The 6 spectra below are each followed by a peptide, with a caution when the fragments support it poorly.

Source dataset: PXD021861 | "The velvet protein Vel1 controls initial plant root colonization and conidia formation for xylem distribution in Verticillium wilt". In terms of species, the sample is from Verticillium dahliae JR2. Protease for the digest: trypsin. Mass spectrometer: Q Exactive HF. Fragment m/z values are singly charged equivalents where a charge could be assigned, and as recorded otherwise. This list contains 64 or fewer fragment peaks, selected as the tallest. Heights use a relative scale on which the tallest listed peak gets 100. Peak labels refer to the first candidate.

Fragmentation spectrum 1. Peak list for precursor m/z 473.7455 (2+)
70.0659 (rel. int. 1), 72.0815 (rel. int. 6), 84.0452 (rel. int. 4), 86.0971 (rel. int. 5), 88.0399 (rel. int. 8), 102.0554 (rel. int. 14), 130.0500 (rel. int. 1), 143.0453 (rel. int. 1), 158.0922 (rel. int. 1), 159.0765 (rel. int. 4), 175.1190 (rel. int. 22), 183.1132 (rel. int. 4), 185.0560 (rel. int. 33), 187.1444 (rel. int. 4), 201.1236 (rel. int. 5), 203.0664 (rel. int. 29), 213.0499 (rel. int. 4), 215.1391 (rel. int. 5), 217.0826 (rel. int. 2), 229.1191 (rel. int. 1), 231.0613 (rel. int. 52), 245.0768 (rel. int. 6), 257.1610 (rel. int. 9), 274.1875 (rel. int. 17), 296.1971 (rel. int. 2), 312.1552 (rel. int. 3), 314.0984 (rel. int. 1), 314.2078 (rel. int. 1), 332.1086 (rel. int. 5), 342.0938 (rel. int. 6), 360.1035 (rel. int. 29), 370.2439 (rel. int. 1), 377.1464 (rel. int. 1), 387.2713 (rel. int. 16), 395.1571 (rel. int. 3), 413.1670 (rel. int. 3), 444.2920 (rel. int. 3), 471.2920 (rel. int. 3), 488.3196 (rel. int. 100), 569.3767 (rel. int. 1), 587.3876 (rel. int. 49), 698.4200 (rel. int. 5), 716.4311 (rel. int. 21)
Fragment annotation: 175.12 is y1 | 274.19 is y2 | 387.27 is y3 | 488.32 is y4 | 587.39 is y5 | 716.43 is y6 | 231.06 is b2 | 360.10 is b3 | 158.09 is y1-NH3 | 257.16 is y2-NH3 | 370.24 is y3-NH3 | 471.29 is y4-NH3 | 569.38 is y5-H2O | 698.42 is y6-H2O | 213.05 is b2-H2O | 342.09 is b3-H2O | 88.04 is a1 | 203.07 is a2 | 332.11 is a3 | 183.11 is int(VT-H2O) | 187.14 is int(TI-CO) | 201.12 is int(VT) | 215.14 is int(TI) | 217.08 is int(DE-CO) | 229.12 is int(EV) | 245.08 is int(DE) | 296.20 is int(VTI-H2O) | 314.21 is int(VTI) | 72.08 is imm. V | 84.05 is imm. E-H2O | 86.10 is imm. L/I | 102.06 is imm. E
What it could be:
1. DDEVTIVR, probability 0.99
Molecular formula: C39H67N11O16
Theoretical neutral mass: 945.4767 Da
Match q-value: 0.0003

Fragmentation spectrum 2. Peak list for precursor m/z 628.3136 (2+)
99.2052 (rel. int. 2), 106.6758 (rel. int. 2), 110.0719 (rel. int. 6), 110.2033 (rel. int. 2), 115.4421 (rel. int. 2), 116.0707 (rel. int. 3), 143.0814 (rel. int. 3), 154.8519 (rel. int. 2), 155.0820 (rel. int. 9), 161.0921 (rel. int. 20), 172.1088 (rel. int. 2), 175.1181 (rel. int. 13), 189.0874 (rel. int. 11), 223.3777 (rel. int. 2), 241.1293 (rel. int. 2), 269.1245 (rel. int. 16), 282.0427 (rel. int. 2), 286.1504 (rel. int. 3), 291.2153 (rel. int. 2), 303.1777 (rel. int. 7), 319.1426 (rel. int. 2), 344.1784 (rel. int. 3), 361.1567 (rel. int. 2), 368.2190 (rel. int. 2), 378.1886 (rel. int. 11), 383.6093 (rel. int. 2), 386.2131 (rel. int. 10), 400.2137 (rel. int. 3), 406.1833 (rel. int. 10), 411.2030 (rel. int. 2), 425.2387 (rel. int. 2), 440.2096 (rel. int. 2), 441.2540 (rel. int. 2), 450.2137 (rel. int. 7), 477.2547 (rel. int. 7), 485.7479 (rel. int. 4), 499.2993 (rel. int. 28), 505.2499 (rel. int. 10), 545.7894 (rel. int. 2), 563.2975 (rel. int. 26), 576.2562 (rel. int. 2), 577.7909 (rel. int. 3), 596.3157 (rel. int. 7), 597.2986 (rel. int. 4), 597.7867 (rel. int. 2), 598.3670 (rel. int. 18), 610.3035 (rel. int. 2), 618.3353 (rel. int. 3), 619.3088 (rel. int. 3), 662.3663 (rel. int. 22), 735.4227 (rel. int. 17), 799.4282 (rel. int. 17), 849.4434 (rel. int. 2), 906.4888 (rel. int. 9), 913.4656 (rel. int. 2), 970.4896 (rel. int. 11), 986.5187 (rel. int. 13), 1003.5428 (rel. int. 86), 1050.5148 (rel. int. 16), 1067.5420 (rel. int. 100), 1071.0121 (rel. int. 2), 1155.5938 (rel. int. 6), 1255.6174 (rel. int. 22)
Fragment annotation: 175.12 is y1 | 303.18 is y3 | 450.21 is y4 | 563.30 is y5 | 662.37 is y6 | 799.43 is y7 | 400.21 is y7++ | 913.47 is y8 | 970.49 is y9 | 485.75 is y9++ | 1067.54 is y10 | 577.79 is y11++ | 189.09 is b2 | 286.15 is y3-NH3 | 386.21 is y4-CH4SO | 499.30 is y5-CH4SO | 598.37 is y6-CH4SO | 735.42 is y7-CH4SO | 368.22 is y7-CH4SO++ | 906.49 is y9-CH4SO | 1003.54 is y10-CH4SO | 1050.51 is y10-NH3 | 545.79 is y11-CH4SO++ | 576.26 is b6-H2O | 161.09 is a2 | 596.32 is p-CH4SO++ | 619.31 is p-H2O++ | 1255.62 is p | 155.08 is int(PG) | 269.12 is int(PGN) | 406.18 is int(PGNH) | 505.25 is int(PGNHV) | 618.34 is int(PGNHVI) | 110.07 is imm. H
What it could be:
1. TSPGNHVIM(ox)GAR, probability 0.99
Molecular formula: C51H86N18O17S
Theoretical neutral mass: 1254.6139 Da
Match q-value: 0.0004

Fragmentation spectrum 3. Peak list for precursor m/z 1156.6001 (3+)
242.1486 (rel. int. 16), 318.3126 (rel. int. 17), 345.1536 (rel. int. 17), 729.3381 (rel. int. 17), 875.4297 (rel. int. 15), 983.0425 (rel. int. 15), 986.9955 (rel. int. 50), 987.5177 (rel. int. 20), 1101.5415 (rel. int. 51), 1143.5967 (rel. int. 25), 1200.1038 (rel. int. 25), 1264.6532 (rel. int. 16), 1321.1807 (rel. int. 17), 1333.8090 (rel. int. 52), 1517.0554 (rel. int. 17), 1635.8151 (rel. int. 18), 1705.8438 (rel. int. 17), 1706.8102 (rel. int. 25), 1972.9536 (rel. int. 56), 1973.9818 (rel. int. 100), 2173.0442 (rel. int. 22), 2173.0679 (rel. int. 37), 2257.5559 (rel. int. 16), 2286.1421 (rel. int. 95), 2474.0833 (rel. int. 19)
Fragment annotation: 1101.54 is y10 | 1705.84 is y16 | 1972.95 is y19 | 987.00 is y19++ | 2173.07 is y21 | 2286.14 is y22 | 1143.60 is y22++ | 1200.10 is y23++ | 729.34 is b8 | 242.15 is int(LQ)
What it could be:
1. AATDAGLEVLQLIAEPVAAALAYDARPEAEVSDK, probability 0.60

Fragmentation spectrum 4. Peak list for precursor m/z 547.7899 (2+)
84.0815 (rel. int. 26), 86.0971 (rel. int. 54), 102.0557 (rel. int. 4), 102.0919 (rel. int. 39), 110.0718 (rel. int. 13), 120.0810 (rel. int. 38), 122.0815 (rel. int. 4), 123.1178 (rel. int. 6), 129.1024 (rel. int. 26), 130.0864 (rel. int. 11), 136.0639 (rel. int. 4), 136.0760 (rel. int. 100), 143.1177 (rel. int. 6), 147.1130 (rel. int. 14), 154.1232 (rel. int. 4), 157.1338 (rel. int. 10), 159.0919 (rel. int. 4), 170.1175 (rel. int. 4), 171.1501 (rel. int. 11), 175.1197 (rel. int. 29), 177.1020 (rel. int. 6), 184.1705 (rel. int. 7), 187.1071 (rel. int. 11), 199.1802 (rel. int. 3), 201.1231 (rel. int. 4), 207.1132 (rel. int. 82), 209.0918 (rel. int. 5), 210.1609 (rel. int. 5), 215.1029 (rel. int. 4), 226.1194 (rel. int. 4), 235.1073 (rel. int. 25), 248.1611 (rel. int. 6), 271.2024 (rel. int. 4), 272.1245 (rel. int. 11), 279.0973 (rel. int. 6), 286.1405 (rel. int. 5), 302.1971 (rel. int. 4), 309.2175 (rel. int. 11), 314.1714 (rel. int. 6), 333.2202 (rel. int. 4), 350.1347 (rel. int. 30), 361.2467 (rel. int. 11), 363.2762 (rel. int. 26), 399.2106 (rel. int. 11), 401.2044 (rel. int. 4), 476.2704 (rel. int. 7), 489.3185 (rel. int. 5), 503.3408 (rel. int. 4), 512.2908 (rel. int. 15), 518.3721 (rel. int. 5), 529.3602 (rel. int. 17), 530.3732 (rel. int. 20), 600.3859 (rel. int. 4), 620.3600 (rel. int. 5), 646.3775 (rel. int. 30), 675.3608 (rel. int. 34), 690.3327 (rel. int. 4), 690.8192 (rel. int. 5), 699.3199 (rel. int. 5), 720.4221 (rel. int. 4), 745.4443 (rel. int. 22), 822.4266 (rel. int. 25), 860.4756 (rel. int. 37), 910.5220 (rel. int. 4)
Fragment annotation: 147.11 is y1 | 248.16 is y2 | 361.25 is y3 | 476.27 is y4 | 646.38 is y6 | 745.44 is y7 | 860.48 is y8 | 235.11 is b2 | 350.13 is b3 | 129.10 is y1-H2O | 130.09 is y1-NH3 | 207.11 is a2 | 187.11 is int(DV-CO) | 215.10 is int(DV) | 279.10 is int(YD) | 286.14 is int(VAD) | 314.17 is int(DVV) | 401.20 is int(ADLT) | 84.08 is imm. K-NH3 | 86.10 is imm. L/I | 136.08 is imm. Y
What it could be:
1. AYDVVADLTK, probability 0.99
Molecular formula: C49H79N11O17
Theoretical neutral mass: 1093.5655 Da
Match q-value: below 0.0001

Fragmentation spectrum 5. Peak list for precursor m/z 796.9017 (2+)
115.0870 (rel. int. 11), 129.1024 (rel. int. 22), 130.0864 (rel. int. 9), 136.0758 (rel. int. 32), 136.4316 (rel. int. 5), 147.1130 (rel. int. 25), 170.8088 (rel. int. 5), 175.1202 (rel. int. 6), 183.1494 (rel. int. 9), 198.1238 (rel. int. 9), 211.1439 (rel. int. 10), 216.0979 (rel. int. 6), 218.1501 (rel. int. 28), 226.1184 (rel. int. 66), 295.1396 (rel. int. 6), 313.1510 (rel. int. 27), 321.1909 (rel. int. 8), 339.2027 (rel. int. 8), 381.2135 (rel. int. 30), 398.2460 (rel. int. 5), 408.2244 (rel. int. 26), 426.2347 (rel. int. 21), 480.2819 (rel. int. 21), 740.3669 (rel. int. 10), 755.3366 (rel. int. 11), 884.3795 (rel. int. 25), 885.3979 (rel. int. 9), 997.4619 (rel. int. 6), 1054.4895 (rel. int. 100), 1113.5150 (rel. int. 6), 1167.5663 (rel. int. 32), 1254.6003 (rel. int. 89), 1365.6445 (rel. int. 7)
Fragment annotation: 147.11 is y1 | 218.15 is y2 | 381.21 is y3 | 480.28 is y4 | 755.34 is y6 | 884.38 is y7 | 997.46 is y8 | 1054.49 is y9 | 1167.57 is y10 | 1254.60 is y11 | 740.37 is y13++ | 211.14 is b2 | 339.20 is b3 | 426.23 is b4 | 1113.52 is b10 | 129.10 is y1-H2O | 130.09 is y1-NH3 | 1365.64 is y12-NH3 | 321.19 is b3-H2O | 408.22 is b4-H2O | 183.15 is a2 | 198.12 is int(PQ-CO) | 216.10 is int(QS) | 226.12 is int(PQ) | 295.14 is int(PQS-H2O) | 313.15 is int(PQS) | 136.08 is imm. Y
What it could be:
1. IPQSLGLEC(cam)DVYAK, probability 0.99
Molecular formula: C70H113N17O23S
Theoretical neutral mass: 1591.7916 Da
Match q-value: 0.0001

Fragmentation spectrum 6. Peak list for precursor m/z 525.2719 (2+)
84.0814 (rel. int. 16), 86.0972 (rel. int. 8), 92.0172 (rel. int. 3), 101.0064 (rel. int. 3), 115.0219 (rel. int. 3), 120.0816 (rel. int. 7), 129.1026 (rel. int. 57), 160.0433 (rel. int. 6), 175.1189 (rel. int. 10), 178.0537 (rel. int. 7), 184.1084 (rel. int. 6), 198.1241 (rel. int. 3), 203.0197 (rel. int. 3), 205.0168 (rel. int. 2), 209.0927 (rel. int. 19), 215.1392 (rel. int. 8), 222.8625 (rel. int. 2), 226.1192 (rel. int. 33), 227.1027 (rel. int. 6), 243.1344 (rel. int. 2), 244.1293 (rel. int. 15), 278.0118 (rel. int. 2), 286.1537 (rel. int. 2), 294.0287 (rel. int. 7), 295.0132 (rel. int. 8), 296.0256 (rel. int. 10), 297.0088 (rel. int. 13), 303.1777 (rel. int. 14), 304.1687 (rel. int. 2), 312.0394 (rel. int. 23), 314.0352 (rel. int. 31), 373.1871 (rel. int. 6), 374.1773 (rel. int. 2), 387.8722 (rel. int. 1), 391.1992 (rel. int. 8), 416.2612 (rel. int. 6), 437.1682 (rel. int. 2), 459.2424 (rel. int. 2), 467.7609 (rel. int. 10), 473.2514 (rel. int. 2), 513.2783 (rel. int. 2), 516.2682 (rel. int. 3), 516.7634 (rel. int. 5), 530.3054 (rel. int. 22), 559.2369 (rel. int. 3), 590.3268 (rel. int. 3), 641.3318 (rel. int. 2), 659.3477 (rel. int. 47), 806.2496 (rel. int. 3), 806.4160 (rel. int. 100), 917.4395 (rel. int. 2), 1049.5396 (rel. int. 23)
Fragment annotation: 175.12 is y1 | 303.18 is y3 | 416.26 is y4 | 530.31 is y5 | 659.35 is y6 | 806.42 is y7 | 467.76 is y8++ | 244.13 is b2 | 391.20 is b3 | 286.15 is y3-NH3 | 513.28 is y5-NH3 | 641.33 is y6-H2O | 459.24 is y8-NH3++ | 226.12 is b2-H2O | 227.10 is b2-NH3 | 373.19 is b3-H2O | 516.27 is p-H2O++ | 516.76 is p-NH3++ | 1049.54 is p | 84.08 is imm. K-NH3 | 86.10 is imm. L/I | 120.08 is imm. F
What it could be:
1. DKFENLGAR, probability 0.99
Molecular formula: C45H72N14O15
Theoretical neutral mass: 1048.5302 Da
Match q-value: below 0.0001